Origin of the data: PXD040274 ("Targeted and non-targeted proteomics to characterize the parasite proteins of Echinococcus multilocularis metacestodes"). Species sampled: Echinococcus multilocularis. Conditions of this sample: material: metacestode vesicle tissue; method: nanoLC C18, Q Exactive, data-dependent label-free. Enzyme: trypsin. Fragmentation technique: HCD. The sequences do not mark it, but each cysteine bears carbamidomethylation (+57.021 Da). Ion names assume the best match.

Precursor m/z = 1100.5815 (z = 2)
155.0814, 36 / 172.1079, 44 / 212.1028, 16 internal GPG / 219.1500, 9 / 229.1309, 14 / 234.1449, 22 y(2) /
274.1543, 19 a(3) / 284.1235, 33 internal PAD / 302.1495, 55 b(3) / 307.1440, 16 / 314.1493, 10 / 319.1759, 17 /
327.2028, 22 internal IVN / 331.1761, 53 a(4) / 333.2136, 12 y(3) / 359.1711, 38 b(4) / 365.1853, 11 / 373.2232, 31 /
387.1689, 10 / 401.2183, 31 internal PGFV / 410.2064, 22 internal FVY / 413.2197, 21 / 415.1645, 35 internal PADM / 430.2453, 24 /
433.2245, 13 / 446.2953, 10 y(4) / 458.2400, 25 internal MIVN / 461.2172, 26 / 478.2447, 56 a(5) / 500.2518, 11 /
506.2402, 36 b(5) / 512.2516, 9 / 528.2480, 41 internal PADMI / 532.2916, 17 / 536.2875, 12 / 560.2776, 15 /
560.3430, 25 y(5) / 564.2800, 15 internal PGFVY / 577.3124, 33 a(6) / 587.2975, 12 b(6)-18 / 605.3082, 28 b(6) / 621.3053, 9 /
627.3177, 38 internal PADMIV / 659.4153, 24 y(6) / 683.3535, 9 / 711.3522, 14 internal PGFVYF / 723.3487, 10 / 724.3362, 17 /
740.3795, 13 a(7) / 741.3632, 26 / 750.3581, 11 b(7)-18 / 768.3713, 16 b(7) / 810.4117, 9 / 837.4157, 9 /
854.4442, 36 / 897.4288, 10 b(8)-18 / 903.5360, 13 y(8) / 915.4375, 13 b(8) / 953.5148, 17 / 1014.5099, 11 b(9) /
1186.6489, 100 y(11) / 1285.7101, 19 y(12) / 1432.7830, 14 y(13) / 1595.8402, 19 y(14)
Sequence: FGPGFVYFVPADMIVNLVSK
How sure: 99%
Modifications: none
Formula: C107H158N22O26S
Calculated monoisotopic mass: 2199.1438 Da
Mass error: +2.1 ppm
Intensity explained: 66%
Backbone bonds with an ion: 13 of 19
Species: Echinococcus multilocularis
Measured neutral mass: 2199.148 Da